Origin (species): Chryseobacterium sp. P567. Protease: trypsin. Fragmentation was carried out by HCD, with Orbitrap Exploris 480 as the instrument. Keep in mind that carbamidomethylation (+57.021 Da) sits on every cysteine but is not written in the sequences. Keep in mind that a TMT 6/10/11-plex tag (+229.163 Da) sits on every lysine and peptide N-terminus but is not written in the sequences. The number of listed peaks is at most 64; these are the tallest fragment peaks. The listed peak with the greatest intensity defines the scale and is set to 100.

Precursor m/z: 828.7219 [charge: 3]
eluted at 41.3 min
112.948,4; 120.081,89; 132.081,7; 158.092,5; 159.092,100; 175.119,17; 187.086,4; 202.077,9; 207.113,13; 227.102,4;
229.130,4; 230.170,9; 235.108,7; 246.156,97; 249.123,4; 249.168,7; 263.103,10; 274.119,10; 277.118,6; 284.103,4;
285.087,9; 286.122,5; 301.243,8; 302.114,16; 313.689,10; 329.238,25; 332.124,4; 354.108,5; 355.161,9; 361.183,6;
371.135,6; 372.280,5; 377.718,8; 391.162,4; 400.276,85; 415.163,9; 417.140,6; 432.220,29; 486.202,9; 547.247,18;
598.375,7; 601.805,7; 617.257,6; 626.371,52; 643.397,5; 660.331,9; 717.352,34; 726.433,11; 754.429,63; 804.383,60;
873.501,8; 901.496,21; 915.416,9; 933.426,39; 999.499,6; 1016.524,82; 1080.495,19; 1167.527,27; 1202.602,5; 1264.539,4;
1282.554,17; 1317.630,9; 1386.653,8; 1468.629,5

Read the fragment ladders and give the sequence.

Precursor: m/z 828.7219; charge: 3+; neutral mass: 2483.144 Da.

y ions: C-terminus first, starting mass water plus a proton (19.018):
y1 175.119: +156.101 = R
y2 246.156: +71.037 = A
y3 361.183: +115.027 = D
y4 432.220: +71.037 = A
y5 547.247: +115.027 = D
y6 660.331: +113.084 = L/I
y7 717.352: +57.021 = G
y8 804.383: +87.031 = S
y9 933.426: +129.043 = E
y10 1080.495: +147.069 = F
y11 1167.527: +87.032 = S
y12 1282.554: +115.027 = D
y13 1468.629: +186.075 = W
Between the last y ion and the whole peptide (MH+): 1015.52 = unidentified residues

b ladder, starting at 1.007 for a proton, read from the N-terminus:
b1 329.238: +328.231 = V with the terminal +229.16
b2 400.276: +71.038 = A
b4 626.371: +226.095 = a gap that fits E + P (order open)
b5 754.429: +128.058 = Q
b6 901.496: +147.067 = F
b7 1016.524: +115.028 = D
b8 1202.602: +186.078 = W
b9 1317.630: +115.028 = D

What the steps support is VA[226.095 Da]QFDWDSFESGLDADAR; they leave the rest open. L = Leu or Ile.

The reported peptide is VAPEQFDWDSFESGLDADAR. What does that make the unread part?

PE accounts for the 226.095 gap (calc. 226.095).
The peptide's calculated mass is 2483.144 Da.

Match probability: 0.99
Fragment matches:
m/z 159.092: W immonium
m/z 246.156: y2+
m/z 120.081: F immonium
m/z 400.276: b2+
m/z 1016.524: b7+
m/z 754.429: b5+
m/z 804.383: y8+
m/z 626.371: b4+
m/z 933.426: y9+
m/z 717.352: y7+
m/z 432.220: y4+
m/z 1167.527: y11+
m/z 329.238: b1+
m/z 901.496: b6+
m/z 1080.495: y10+
m/z 547.247: y5+
m/z 1282.554: y12+
m/z 175.119: y1+
m/z 302.114: internal DW
m/z 207.113: internal SF-CO
m/z 726.433: a5+
m/z 274.119: internal DW-CO
m/z 263.103: internal FD
m/z 230.170: cleaved tag
m/z 355.161: internal PEQ
m/z 915.416: y9-H2O+
m/z 660.331: y6+
m/z 1317.630: b9+
m/z 873.501: a6+
m/z 301.243: a1+
m/z 1386.653: b10-H2O+
m/z 235.108: internal SF
m/z 598.375: a4+
m/z 361.183: y3+
m/z 277.118: internal FE
m/z 417.140: internal DWD
m/z 999.499: b7-NH3+
m/z 617.257: internal PEQFD
m/z 372.280: a2+
m/z 1468.629: y13+
m/z 158.092: y1-NH3+
m/z 1202.602: b8+
m/z 229.130: y2-NH3+
m/z 227.102: internal PE
m/z 391.162: internal QFD
m/z 249.123: internal FE-CO
m/z 1264.539: y12-H2O+